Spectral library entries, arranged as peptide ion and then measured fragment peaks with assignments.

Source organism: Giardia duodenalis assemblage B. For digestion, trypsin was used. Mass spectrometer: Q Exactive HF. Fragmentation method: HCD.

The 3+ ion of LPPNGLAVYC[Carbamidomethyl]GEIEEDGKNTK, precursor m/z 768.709
159.093, 14.7; 165.055, 12.7;
171.113, 12.2; 173.129, 24.0;
175.119, 46.3; 183.113, 16.3;
183.149, 100.0 (a2); 184.071, 14.0;
185.165, 30.8; 186.124, 22.0;
187.071, 19.6; 187.144, 30.3;
201.124, 30.5; 211.144, 51.1 (b2);
212.103, 19.2; 213.160, 39.1;
214.118, 18.4; 215.139, 31.4;
216.098, 28.2; 217.134, 21.4;
218.059, 13.9; 228.134, 17.0;
229.093, 69.7; 229.117, 14.4;
241.080, 11.8; 242.150, 14.1 (int(GLA));
243.133, 16.1; 244.167, 11.9;
269.124, 17.6 (int(PNG)); 293.112, 19.5;
302.350, 28.9; 311.171, 14.3;
325.150, 13.5; 328.149, 11.7;
329.181, 21.3; 342.178, 34.0;
347.102, 13.3 (int(C[Carbamidomethyl]GE)); 362.203, 20.6 (y3);
374.171, 18.6; 382.210, 19.2 (int(PNGL));
436.220, 20.9; 453.246, 17.7 (int(PNGLA));
479.264, 11.7 (b5); 547.320, 45.6 (y5);
550.299, 18.8 (int(PPNGLA)); 552.317, 18.1 (int(PNGLAV));
649.377, 35.7; 662.344, 25.3 (y6);
663.369, 13.7 (b7); 670.813, 16.2;
671.321, 22.2; 693.365, 12.2;
727.356, 15.6; 731.015, 67.5 (y20^3+);
759.374, 16.0; 762.451, 22.2 (b8);
765.424, 51.4; 791.391, 38.8 (y7);
812.427, 19.7; 835.408, 11.8;
848.398, 11.9; 856.483, 17.3;
857.388, 13.4; 864.497, 40.4;
874.378, 17.0; 874.894, 15.4;
877.478, 12.3; 902.419, 20.8 (y8-H2O);
920.434, 61.6 (y8); 942.470, 12.0;
950.517, 27.3; 951.508, 35.0;
993.528, 27.6; 1009.453, 12.3;
1030.465, 22.8; 1033.508, 34.8 (y9);
1038.497, 11.9 (y19-H2O^2+); 1047.494, 74.8 (y19^2+);
1064.592, 20.4; 1068.522, 11.9 (b10-NH3);
1078.527, 13.1; 1093.555, 28.4;
1096.490, 12.7; 1122.549, 16.2;
1138.555, 12.8; 1158.528, 36.4;
1179.599, 14.5; 1193.628, 28.9;
1206.614, 18.5; 1209.593, 16.5;
1219.565, 42.2 (y11); 1237.602, 11.6;
1271.588, 21.8 (b12); 1308.634, 17.5;
1322.656, 13.5; 1336.594, 13.4;
1379.593, 30.7 (y12); 1542.677, 44.2 (y13);
1543.657, 27.1; 1641.710, 12.8 (y14)
Chance of being right: 0.99

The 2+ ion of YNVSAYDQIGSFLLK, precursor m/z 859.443
119.050, 3.4; 120.081, 22.5 (immonium F);
128.292, 3.3; 129.102, 15.5 (y1-H2O);
130.086, 7.3 (y1-NH3); 136.076, 80.9 (immonium Y);
147.113, 17.0 (y1); 159.076, 4.8 (int(SA));
159.091, 5.3; 161.500, 3.2;
169.098, 6.0 (int(VS-H2O)); 169.134, 4.2;
173.129, 13.9; 175.119, 18.4;
183.150, 3.9; 185.129, 3.4;
186.088, 5.0; 186.123, 5.2 (int(NV-CO));
187.109, 3.8 (int(VS)); 197.093, 5.0;
197.129, 7.3; 201.088, 4.8;
201.123, 14.0; 211.144, 4.3;
211.347, 3.2; 214.119, 4.3 (int(NV));
215.140, 6.2; 215.975, 19.2;
216.001, 15.6; 219.114, 4.0;
223.155, 7.7; 226.120, 3.7;
227.102, 6.4; 229.118, 3.9;
233.092, 16.1; 233.167, 3.7;
240.136, 3.8; 242.151, 4.4 (int(QI));
243.134, 4.8; 250.120, 7.3 (a2);
251.151, 9.9; 260.198, 10.0 (y2);
261.088, 14.2 (b2-NH3); 268.166, 3.9;
278.113, 100.0 (b2); 278.148, 4.6;
283.143, 4.5; 288.203, 4.3;
292.128, 3.7 (int(GSF)); 302.317, 9.6;
315.110, 5.0; 332.163, 10.9;
360.155, 3.8 (b3-NH3); 364.187, 4.2;
373.280, 6.2 (y3); 377.182, 11.6 (b3);
407.157, 4.5 (int(YDQ)); 416.227, 3.9;
418.171, 3.9; 429.177, 4.2;
446.203, 5.0 (b4-H2O); 472.212, 3.6;
482.267, 3.8; 490.222, 5.7;
518.224, 4.3 (b5-NH3); 520.344, 5.9 (y4);
573.341, 4.4; 607.387, 6.1 (y5);
664.404, 21.7 (y6); 681.315, 3.9;
710.354, 4.4; 763.881, 6.3;
777.489, 11.0 (y7); 815.420, 5.3;
850.427, 4.6 (precursor-H2O^2+); 868.431, 7.8;
887.955, 5.2; 888.475, 10.8;
905.553, 7.4 (y8); 905.952, 7.3;
906.470, 5.5; 926.471, 3.8;
930.457, 4.2; 938.474, 9.9;
941.994, 4.8; 980.986, 8.1;
995.507, 11.5; 1019.004, 22.7;
1020.572, 19.5 (y9); 1037.525, 10.2;
1076.024, 5.6; 1076.535, 9.0;
1077.051, 5.9; 1082.540, 5.2;
1166.588, 5.1 (y10-NH3); 1183.630, 28.9 (y10);
1254.668, 15.6 (y11); 1341.699, 39.8 (y12);
1440.748, 9.0 (y13); 1670.993, 4.1
Chance of being right: 0.99